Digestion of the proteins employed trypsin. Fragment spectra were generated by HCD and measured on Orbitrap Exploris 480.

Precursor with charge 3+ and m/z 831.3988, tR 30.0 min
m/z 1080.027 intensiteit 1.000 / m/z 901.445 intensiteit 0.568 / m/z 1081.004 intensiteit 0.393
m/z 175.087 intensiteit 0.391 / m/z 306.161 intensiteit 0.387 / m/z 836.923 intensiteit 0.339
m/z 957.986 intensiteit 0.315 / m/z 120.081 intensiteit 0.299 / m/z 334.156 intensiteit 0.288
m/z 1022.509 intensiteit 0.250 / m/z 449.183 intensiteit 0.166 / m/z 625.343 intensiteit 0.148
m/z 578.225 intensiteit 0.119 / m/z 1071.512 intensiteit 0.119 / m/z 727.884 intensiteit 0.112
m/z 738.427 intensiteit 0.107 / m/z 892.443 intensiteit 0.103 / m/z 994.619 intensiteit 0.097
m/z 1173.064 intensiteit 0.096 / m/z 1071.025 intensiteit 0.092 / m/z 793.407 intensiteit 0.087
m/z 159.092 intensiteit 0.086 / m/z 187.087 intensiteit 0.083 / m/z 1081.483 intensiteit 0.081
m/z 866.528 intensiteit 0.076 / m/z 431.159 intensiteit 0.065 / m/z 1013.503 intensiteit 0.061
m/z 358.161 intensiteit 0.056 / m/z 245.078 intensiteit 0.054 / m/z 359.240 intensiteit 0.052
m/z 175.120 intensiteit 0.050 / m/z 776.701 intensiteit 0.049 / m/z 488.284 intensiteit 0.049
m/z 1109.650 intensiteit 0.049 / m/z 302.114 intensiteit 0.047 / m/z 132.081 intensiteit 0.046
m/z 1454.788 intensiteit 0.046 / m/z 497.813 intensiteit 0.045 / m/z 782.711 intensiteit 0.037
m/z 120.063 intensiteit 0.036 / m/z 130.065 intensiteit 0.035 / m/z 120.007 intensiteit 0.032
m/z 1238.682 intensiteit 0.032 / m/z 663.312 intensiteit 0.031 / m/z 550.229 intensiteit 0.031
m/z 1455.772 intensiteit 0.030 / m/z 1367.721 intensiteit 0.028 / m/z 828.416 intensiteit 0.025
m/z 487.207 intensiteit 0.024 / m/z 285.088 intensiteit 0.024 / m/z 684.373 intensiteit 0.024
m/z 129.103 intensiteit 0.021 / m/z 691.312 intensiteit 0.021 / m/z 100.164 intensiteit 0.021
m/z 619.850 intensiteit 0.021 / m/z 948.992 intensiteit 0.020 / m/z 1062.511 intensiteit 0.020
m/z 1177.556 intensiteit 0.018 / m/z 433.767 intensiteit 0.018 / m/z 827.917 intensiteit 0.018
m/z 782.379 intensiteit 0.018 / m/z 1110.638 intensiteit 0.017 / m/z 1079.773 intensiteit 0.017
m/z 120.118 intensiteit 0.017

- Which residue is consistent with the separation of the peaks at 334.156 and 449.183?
  The gap amounts to 115.027; the matching residue is aspartate (D) at residue mass 115.027.

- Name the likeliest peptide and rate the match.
  #1 FWDEIESMSEEDKKIHEAIR (99%)

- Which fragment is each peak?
  - immonium F, 120.081
- immonium W, 159.092
- y_1, 175.120
- internal-DE, 245.078
- internal-WD, 302.114
- a_2, 306.161
- b_2, 334.156
- internal-DEI, 358.161
- y_3, 359.240
- internal-WDE, 431.159
- y_7++, 433.767
- b_3, 449.183
- internal-DEIE, 487.207
- y_4, 488.284
- y_8++, 497.813
- a_4, 550.229
- b_4, 578.225
- y_10++, 619.850
- y_5, 625.343
- a_5, 663.312
- y_11++, 684.373
- b_5, 691.312
- y_12++, 727.884
- y_6, 738.427
- y_19+++, 782.379
- y_19+++ 13C, 782.711
- y_13++, 793.407
- y_14-H2O++, 827.917
- y_14-NH3++, 828.416
- y_14++, 836.923
- y_7, 866.528
- y_15-H2O++, 892.443
- y_15++, 901.445
- y_16-H2O++, 948.992
- y_16++, 957.986
- y_8, 994.619
- y_17-H2O++, 1013.503
- y_17++, 1022.509
- y_18-H2O++, 1071.025
- y_18-NH3++, 1071.512
- y_18++, 1080.027
- y_9, 1109.650
- y_19++, 1173.064
- y_10, 1238.682
- y_11, 1367.721